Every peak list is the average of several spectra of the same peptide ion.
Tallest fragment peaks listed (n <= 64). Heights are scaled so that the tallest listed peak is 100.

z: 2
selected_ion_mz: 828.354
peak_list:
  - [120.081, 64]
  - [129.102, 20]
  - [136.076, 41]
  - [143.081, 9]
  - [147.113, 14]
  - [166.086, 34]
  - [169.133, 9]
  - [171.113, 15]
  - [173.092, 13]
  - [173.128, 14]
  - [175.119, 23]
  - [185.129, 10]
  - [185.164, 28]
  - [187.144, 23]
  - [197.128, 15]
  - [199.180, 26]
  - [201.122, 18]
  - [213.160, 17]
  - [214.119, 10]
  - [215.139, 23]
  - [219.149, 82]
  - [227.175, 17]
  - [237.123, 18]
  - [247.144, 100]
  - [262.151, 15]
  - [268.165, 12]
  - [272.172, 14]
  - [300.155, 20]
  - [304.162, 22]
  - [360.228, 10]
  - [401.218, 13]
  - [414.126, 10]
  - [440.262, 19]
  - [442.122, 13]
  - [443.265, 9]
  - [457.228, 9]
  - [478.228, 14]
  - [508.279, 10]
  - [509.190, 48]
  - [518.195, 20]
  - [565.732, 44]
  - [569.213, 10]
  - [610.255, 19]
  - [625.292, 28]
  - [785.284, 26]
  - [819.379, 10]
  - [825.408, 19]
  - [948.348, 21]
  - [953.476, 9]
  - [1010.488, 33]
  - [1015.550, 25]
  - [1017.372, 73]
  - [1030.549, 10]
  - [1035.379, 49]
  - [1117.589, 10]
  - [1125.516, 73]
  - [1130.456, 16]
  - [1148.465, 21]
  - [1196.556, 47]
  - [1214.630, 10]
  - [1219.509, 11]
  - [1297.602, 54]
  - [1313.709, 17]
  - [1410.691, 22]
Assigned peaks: 166.086 [y_1 +F]; 237.123 [y_2 +A]; 569.213 [b_5]; 785.284 [b_7 +TD]; 948.348 [b_8 +Y]; 1035.379 [b_9 +S]; 518.195 [b_9^2+]; 1148.465 [b_10 +I]; 1219.509 [b_11 +A]; 610.255 [b_11^2+]; 1017.372 [b_9-H2O]; 509.190 [b_9-H2O^2+]; 1130.456 [b_10-H2O]; 565.732 [b_10-H2O^2+]; 120.081 [imm F]; 136.076 [imm Y]
Peptide call: HMNADTDYSIAEAAF
ID confidence: 99%
Modified residues: none
Chemical formula: C71H102N18O26S
Monoisotopic mass: 1654.6933 Da
Intensity explained: 33%
Protein: Maltose/maltodextrin-binding periplasmic protein (malE, P0AEX9)
Species: Escherichia coli
Stretches of unproven order: H1-D5, T6-D7, E12-A13

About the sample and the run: Derived from Escherichia coli. The fragmentation method was HCD.